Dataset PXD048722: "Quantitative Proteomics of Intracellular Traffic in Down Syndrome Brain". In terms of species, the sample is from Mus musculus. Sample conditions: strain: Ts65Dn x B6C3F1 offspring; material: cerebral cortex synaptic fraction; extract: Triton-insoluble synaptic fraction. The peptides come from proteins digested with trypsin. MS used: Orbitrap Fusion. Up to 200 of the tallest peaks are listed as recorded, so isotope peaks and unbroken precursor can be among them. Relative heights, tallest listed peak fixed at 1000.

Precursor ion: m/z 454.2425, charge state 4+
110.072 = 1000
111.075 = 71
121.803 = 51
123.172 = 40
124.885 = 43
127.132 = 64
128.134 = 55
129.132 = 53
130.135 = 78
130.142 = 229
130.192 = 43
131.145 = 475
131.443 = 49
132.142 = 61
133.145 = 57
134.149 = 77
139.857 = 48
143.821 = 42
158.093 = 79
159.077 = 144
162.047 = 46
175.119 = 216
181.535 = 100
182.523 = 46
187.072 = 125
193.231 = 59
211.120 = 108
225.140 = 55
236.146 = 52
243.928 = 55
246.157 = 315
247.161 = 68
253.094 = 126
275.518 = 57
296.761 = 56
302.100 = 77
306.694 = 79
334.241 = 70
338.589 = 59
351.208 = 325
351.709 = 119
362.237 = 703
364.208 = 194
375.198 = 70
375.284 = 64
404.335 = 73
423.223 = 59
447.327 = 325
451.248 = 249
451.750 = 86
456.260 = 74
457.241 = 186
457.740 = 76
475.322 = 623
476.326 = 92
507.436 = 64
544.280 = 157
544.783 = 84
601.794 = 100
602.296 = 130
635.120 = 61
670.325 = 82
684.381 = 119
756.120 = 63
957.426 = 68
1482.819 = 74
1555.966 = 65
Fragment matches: 110.072 [immonium H], 111.075 [immonium H+i], 127.132 [reporter], 128.134 [reporter], 129.132 [reporter], 130.135 [reporter], 130.142 [reporter], 131.145 [reporter], 132.142 [reporter], 133.145 [reporter], 134.149 [reporter], 158.093 [y1-NH3], 159.077 [int(DA-CO)], 175.119 [y1], 187.072 [int(DA)], 246.157 [y2], 247.161 [y2+i], 253.094 [int(HD)], 302.100 [int(DAD)], 306.694 [b3²⁺], 334.241 [a1], 351.208 [y6²⁺], 351.709 [y6²⁺+i], 362.237 [b1], 364.208 [b4²⁺], 375.198 [y3], 447.327 [a2], 451.248 [y8²⁺], 451.750 [y8²⁺+i], 456.260 [y4-H2O], 457.241 [b6²⁺], 457.740 [b6²⁺+i], 475.322 [b2], 476.326 [b2+i], 544.280 [y10²⁺], 544.783 [y10²⁺+i], 601.794 [y11²⁺], 602.296 [y11²⁺+i], 670.325 [y12²⁺], 684.381 [y6-NH3]
Proposed sequence: [TMTpro]-GIHDADAEARVEAR - confident, 99%
Monoisotopic mass: 1812.9403 Da; Mass error: +0.3 ppm; Share of listed intensity explained: 82%; Cleavages seen: 9 of 13; Taxon: Mus musculus; Neutral mass: 1812.941 Da; Stretches of unproven order: A5-D6, A7-E8, A9-V11